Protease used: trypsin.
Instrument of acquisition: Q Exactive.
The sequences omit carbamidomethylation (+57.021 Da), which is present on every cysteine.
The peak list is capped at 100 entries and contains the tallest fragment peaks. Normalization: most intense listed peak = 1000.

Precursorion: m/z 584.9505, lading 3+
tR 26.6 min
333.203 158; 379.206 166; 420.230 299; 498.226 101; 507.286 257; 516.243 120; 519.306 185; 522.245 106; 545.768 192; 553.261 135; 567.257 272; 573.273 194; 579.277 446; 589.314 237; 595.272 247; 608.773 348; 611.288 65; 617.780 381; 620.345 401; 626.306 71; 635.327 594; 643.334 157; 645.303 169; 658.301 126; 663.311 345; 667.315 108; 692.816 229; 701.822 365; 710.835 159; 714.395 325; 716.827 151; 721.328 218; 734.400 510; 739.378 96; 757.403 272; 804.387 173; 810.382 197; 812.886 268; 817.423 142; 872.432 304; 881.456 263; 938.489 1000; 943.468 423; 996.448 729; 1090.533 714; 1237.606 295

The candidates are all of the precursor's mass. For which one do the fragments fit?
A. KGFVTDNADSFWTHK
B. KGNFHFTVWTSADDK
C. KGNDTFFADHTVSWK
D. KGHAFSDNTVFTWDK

Choose C, KGNDTFFADHTVSWK.

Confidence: confident, 99%
Matched peaks: b9 = 996.448, y9 = 1090.533, precursor-NH3^3 = 579.277, y8 = 943.468, y5 = 620.345, b11^2 = 617.780, b13-H2O^2 = 701.822, b11-H2O^2 = 608.773, b6 = 663.311, y7 = 872.432, y3 = 420.230, y10 = 1237.606, y6 = 757.403, b10^2 = 567.257, b7 = 810.382, y9^2 = 545.768, b6-H2O = 645.303, y6^2 = 379.206, b13^2 = 710.835, b5 = 516.243, b12^2 = 667.315